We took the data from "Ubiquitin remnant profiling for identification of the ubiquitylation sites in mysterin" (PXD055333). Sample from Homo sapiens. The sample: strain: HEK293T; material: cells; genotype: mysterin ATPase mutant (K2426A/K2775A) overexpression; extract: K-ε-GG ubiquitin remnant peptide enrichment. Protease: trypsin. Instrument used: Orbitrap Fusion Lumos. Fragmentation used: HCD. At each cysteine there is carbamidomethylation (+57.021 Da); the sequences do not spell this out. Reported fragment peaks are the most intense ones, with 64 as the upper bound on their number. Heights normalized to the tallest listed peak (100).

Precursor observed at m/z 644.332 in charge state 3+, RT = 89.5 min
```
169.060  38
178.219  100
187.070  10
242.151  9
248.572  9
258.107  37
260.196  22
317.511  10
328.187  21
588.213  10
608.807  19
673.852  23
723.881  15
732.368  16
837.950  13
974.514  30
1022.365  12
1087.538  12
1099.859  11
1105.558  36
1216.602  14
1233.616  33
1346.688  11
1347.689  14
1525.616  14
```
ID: [Acetyl]-SGALDVLQMK[GG]EEDVLK
Posterior probability: 0.99
Close rivals: none in contention
Calculated monoisotopic mass: 1929.9717 Da | Cleavages seen: 8 of 15 | Precursor neutral mass: 1929.974 Da | Residues the ladder does not order: S1-G2, L4-V6, E11-V14, L15-K16
Peak labels: 169.060 b2-H2O, 187.070 b2, 242.151 int(LQ), 258.107 b3, 260.196 y2, 328.187 int(LDV), 673.852 y10++, 732.368 y6, 974.514 y7, 1087.538 y8-H2O, 1105.558 y8, 1216.602 y9-NH3, 1233.616 y9, 1346.688 y10, 1347.689 y10 isotope